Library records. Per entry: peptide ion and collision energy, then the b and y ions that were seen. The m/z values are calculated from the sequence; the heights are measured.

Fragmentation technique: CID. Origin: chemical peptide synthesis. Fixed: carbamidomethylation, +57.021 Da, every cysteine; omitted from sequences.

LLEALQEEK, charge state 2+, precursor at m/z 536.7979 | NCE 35
227.175 , 31.0 (b2)
276.155 , 5.0 (y2)
323.674 , 1.0 (y5^2+)
356.218 , 10.0 (b3)
359.193 , 1.0 (y6^2+)
405.198 , 9.0 (y3)
423.714 , 4.0 (y7^2+)
427.255 , 12.0 (b4)
480.256 , 10.0 (y8^2+)
646.341 , 18.0 (y5)
668.398 , 7.0 (b6)
717.378 , 33.0 (y6)
797.440 , 6.0 (b7)
846.420 , 100.0 (y7)
926.483 , 5.0 (b8)
959.504 , 5.0 (y8)

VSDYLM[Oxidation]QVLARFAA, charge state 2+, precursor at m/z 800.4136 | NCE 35
308.160 , 4.0 (y3)
464.262 , 16.0 (y4)
465.198 , 4.0 (b4)
535.299 , 16.0 (y5)
568.318 , 2.0 (y10^2+)
578.282 , 2.0 (b5)
646.837 , 62.0 (b11^2+)
648.383 , 18.0 (y6)
649.850 , 13.0 (y11^2+)
707.363 , 34.0 (y12^2+)
720.371 , 33.0 (b12^2+)
725.317 , 5.0 (b6)
747.451 , 19.0 (y7)
750.879 , 9.0 (y13^2+)
755.890 , 100.0 (b13^2+)
853.376 , 3.0 (b7)
875.510 , 4.0 (y8)
952.444 , 11.0 (b8)
1022.545 , 5.0 (y9)
1065.529 , 11.0 (b9)
1135.629 , 2.0 (y10)
1136.566 , 14.0 (b10)
1292.667 , 15.0 (b11)
1298.693 , 2.0 (y11)
1413.719 , 1.0 (y12)

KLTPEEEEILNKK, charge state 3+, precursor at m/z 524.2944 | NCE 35
242.186 , 3.0 (b2)
275.208 , 2.0 (y2)
308.213 , 7.0 (y5^2+)
343.234 , 6.0 (b3)
372.734 , 7.0 (y6^2+)
389.251 , 7.0 (y3)
414.211 , 4.0 (b7^2+)
437.256 , 7.0 (y7^2+)
440.287 , 4.0 (b4)
478.732 , 4.0 (b8^2+)
501.777 , 10.0 (y8^2+)
502.335 , 27.0 (y4)
535.274 , 1.0 (b9^2+)
566.298 , 1.0 (y9^2+)
569.329 , 4.0 (b5)
591.816 , 2.0 (b10^2+)
614.825 , 35.0 (y10^2+)
615.419 , 42.0 (y5)
648.838 , 2.0 (b11^2+)
665.348 , 52.0 (y11^2+)
698.372 , 7.0 (b6)
712.885 , 17.0 (b12^2+)
721.891 , 100.0 (y12^2+)
744.461 , 8.0 (y6)
827.415 , 5.0 (b7)
873.504 , 4.0 (y7)
956.457 , 7.0 (b8)
1002.547 , 1.0 (y8)
1069.541 , 2.0 (b9)
1228.642 , 2.0 (y10)

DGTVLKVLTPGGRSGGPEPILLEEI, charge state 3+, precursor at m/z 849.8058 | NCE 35
261.145 , 2.0 (y2)
357.213 , 1.0 (b7^2+)
373.172 , 2.0 (b4)
390.187 , 5.0 (y3)
486.256 , 2.0 (b5)
503.271 , 6.0 (y4)
616.355 , 8.0 (y5)
647.878 , 5.0 (b13^2+)
691.394 , 5.0 (b14^2+)
705.385 , 2.0 (y13^2+)
713.419 , 2.0 (b7)
733.896 , 2.0 (y14^2+)
748.415 , 4.0 (b16^2+)
796.941 , 8.0 (b17^2+)
810.933 , 47.0 (y16^2+)
826.503 , 29.0 (b8)
861.457 , 47.0 (y17^2+)
909.989 , 4.0 (b19^2+)
917.999 , 3.0 (y18^2+)
927.551 , 18.0 (b9)
966.531 , 71.0 (b20^2+)
967.533 , 20.0 (y19^2+)
1023.073 , 100.0 (b21^2+)
1024.604 , 32.0 (b10)
1031.581 , 3.0 (y20^2+)
1052.587 , 2.0 (y9)
1079.615 , 91.0 (b22^2+)
1081.625 , 11.0 (b11)
1088.123 , 4.0 (y21^2+)
1109.609 , 2.0 (y10)
1137.657 , 1.0 (y22^2+)
1138.647 , 2.0 (b12)
1144.136 , 67.0 (b23^2+)
1166.630 , 2.0 (y11)
1208.658 , 29.0 (b24^2+)
1253.662 , 2.0 (y12)

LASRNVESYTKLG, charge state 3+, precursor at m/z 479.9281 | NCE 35
185.128 , 16.0 (b2)
189.123 , 4.0 (y2)
271.656 , 2.0 (b5^2+)
291.168 , 7.0 (y5^2+)
317.218 , 7.0 (y3)
321.190 , 17.0 (b6^2+)
334.684 , 22.0 (y6^2+)
385.711 , 58.0 (b7^2+)
399.206 , 8.0 (y7^2+)
418.266 , 36.0 (y4)
428.262 , 8.0 (b4)
429.227 , 28.0 (b8^2+)
448.740 , 13.0 (y8^2+)
505.761 , 4.0 (y9^2+)
510.759 , 9.0 (b9^2+)
542.305 , 8.0 (b5)
561.283 , 9.0 (b10^2+)
581.329 , 37.0 (y5)
583.812 , 6.0 (y10^2+)
625.330 , 15.0 (b11^2+)
627.328 , 100.0 (y11^2+)
641.373 , 18.0 (b6)
662.846 , 64.0 (y12^2+)
668.361 , 99.0 (y6)
681.872 , 9.0 (b12^2+)
770.416 , 16.0 (b7)
797.404 , 17.0 (y7)
857.448 , 3.0 (b8)

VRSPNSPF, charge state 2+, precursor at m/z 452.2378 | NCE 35
166.086 , 6.0 (y1)
256.177 , 36.0 (b2)
263.139 , 98.0 (y2)
343.209 , 5.0 (b3)
350.171 , 20.0 (y3)
369.698 , 26.0 (b7^2+)
440.262 , 3.0 (b4)
554.305 , 21.0 (b5)
561.267 , 2.0 (y5)
641.337 , 100.0 (b6)
648.299 , 54.0 (y6)
738.389 , 2.0 (b7)

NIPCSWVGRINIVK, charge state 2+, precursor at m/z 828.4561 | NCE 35
359.265 , 3.8 (y3)
400.261 , 1.3 (y7^2+)
473.308 , 5.1 (y4)
485.218 , 3.8 (b4)
535.764 , 9.0 (b9^2+)
542.835 , 2.6 (y9^2+)
572.250 , 2.6 (b5)
586.392 , 6.4 (y5)
592.306 , 16.7 (b10^2+)
649.327 , 5.1 (b11^2+)
666.366 , 5.1 (y11^2+)
705.869 , 20.5 (b12^2+)
714.893 , 100.0 (y12^2+)
742.493 , 6.4 (y6)
755.403 , 11.5 (b13^2+)
758.329 , 1.3 (b6)
771.435 , 15.4 (y13^2+)
799.515 , 12.8 (y7)
857.397 , 1.3 (b7)
898.583 , 7.7 (y8)
1070.520 , 3.8 (b9)
1084.663 , 3.8 (y9)
1171.695 , 5.1 (y10)
1183.604 , 9.0 (b10)
1297.647 , 1.3 (b11)
1331.725 , 2.6 (y11)
1410.731 , 9.0 (b12)
1428.778 , 21.8 (y12)
1509.799 , 6.4 (b13)

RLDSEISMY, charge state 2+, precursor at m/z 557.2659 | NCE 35
182.081 , 27.0 (y1)
313.122 , 18.0 (y2)
385.219 , 1.0 (b3)
400.154 , 23.0 (y3)
401.209 , 12.0 (b7^2+)
466.729 , 15.0 (b8^2+)
513.238 , 6.0 (y4)
601.294 , 8.0 (b5)
714.378 , 50.0 (b6)
801.410 , 53.0 (b7)
932.451 , 100.0 (b8)

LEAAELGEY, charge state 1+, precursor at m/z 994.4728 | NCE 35
314.171 , 4.0 (b3)
385.208 , 4.0 (b4)
481.229 , 4.0 (y4)
514.251 , 13.0 (b5)
610.272 , 6.0 (y5)
627.335 , 28.0 (b6)
681.309 , 5.0 (y6)
684.356 , 24.0 (b7)
752.346 , 9.0 (y7)
813.399 , 100.0 (b8)

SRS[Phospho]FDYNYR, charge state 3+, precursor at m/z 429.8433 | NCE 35
169.595 , 2.0 (y2^2+)
175.119 , 9.0 (y1)
226.616 , 8.0 (y3^2+)
244.140 , 8.0 (b2)
279.607 , 2.0 (b4^2+)
308.148 , 66.0 (y4^2+)
337.121 , 62.0 (b5^2+)
338.182 , 95.0 (y2)
365.661 , 11.0 (y5^2+)
411.139 , 14.0 (b3)
418.652 , 54.0 (b6^2+)
439.196 , 1.0 (y6^2+)
452.225 , 100.0 (y3)
475.674 , 16.0 (b7^2+)
557.206 , 5.0 (b8^2+)
558.207 , 4.0 (b4)
615.289 , 49.0 (y4)
673.234 , 29.0 (b5)
730.315 , 4.0 (y5)
836.297 , 3.0 (b6)

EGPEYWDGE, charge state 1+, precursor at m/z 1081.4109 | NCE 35
413.167 , 2.9 (b4)
506.188 , 28.6 (y4)
576.230 , 37.1 (b5)
669.251 , 40.0 (y5)
762.309 , 84.3 (b6)
877.336 , 100.0 (b7)
895.347 , 68.6 (y7)
934.358 , 27.1 (b8)
952.368 , 8.6 (y8)